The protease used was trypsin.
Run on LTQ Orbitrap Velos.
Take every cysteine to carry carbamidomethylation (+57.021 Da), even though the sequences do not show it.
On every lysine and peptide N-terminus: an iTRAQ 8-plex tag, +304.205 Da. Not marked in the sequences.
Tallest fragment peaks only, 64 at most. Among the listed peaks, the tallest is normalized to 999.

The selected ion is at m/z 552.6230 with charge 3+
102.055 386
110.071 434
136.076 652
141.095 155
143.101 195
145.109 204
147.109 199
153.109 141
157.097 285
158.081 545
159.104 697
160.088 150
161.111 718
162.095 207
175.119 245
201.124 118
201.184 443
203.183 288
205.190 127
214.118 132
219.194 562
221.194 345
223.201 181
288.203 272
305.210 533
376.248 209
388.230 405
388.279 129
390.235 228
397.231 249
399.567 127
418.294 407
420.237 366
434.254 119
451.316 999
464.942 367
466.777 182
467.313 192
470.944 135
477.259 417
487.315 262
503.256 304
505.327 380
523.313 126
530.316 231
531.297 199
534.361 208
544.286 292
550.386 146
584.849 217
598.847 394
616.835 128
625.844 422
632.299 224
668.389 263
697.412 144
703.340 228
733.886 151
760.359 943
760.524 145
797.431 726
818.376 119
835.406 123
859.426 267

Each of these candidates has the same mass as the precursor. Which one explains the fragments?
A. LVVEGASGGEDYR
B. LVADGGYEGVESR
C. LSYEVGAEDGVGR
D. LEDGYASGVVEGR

C, sequence LSYEVGAEDGVGR. The b and y ions that match come to 2 for A, 2 for B, 11 for C and 2 for D.

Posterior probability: 0.99
Labelled peaks: [(760.359, "y8"), (797.431, "b4"), (136.076, "immonium Y"), (305.210, "cleaved tag"), (418.294, "b1"), (388.230, "y4"), (102.055, "immonium E"), (505.327, "b2"), (503.256, "y5"), (859.426, "y9"), (668.389, "b3"), (487.315, "b2-18"), (175.119, "y1"), (703.340, "y7"), (632.299, "y6"), (214.118, "int(GVG)")]